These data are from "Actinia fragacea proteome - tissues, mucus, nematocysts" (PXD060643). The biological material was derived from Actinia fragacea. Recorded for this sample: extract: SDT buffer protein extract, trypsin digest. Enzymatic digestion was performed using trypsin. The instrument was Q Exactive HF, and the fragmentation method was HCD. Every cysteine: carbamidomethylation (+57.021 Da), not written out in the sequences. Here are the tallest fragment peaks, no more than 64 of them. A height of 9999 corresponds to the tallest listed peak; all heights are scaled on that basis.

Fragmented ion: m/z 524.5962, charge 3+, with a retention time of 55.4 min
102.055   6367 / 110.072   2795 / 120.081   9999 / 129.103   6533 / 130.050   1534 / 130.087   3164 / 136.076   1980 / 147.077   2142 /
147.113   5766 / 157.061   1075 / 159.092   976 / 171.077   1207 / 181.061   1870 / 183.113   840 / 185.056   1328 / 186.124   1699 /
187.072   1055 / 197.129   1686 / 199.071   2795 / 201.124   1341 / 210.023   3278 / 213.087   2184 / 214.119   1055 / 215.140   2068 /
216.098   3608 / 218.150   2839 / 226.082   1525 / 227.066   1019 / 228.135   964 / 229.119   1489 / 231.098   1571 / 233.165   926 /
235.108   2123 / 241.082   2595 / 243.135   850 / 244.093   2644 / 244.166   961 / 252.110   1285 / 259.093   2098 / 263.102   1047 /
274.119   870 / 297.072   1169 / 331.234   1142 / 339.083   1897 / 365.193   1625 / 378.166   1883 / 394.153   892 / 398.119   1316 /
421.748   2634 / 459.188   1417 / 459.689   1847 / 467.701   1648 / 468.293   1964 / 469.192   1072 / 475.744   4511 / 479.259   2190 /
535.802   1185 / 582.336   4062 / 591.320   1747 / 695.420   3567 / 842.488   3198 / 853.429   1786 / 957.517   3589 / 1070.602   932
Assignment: NEEELDFLNHLAK
Probability correct: 0.99
Elemental formula: C69H106N18O24
Precursor error: +2.6 ppm
Matched intensity: 65%
From protein: Transcription factor A, mitochondrial-like (LOC116297037, A0A6P8I7K1)
Peptide ends: one end was not made by the enzyme
Stretches of unproven order: N1-E2
Fragment matches:
102.055   6367 "imm(E)" / 110.072   2795 "imm(H)" / 120.081   9999 "imm(F)" / 129.103   6533 "y1-H2O" / 130.050   1534 "none" / 130.087   3164 "y1-NH3" / 136.076   1980 "none" / 147.077   2142 "none" /
147.113   5766 "y1" / 157.061   1075 "none" / 159.092   976 "none" / 171.077   1207 "none" / 181.061   1870 "none" / 183.113   840 "none" / 185.056   1328 "none" / 186.124   1699 "none" /
187.072   1055 "none" / 197.129   1686 "none" / 199.071   2795 "none" / 201.124   1341 "y2-NH3" / 210.023   3278 "none" / 213.087   2184 "none" / 214.119   1055 "none" / 215.140   2068 "int(EL-CO)" /
216.098   3608 "a2" / 218.150   2839 "y2" / 226.082   1525 "b2-H2O" / 227.066   1019 "b2-NH3" / 228.135   964 "int(LN)" / 229.119   1489 "int(LD)" / 231.098   1571 "int(EE-CO)" / 233.165   926 "none" /
235.108   2123 "int(DF-CO)" / 241.082   2595 "int(EE-H2O)" / 243.135   850 "int(EL)" / 244.093   2644 "b2" / 244.166   961 "none" / 252.110   1285 "int(NH)" / 259.093   2098 "int(EE)" / 263.102   1047 "int(DF)" /
274.119   870 "none" / 297.072   1169 "none" / 331.234   1142 "y3" / 339.083   1897 "none" / 365.193   1625 "int(LNH)" / 378.166   1883 "none" / 394.153   892 "none" / 398.119   1316 "none" /
421.748   2634 "y7²⁺" / 459.188   1417 "none" / 459.689   1847 "none" / 467.701   1648 "none" / 468.293   1964 "y4" / 469.192   1072 "none" / 475.744   4511 "none" / 479.259   2190 "y8²⁺" /
535.802   1185 "y9²⁺" / 582.336   4062 "y5" / 591.320   1747 "y10-H2O²⁺" / 695.420   3567 "y6" / 842.488   3198 "y7" / 853.429   1786 "none" / 957.517   3589 "y8" / 1070.602   932 "y9"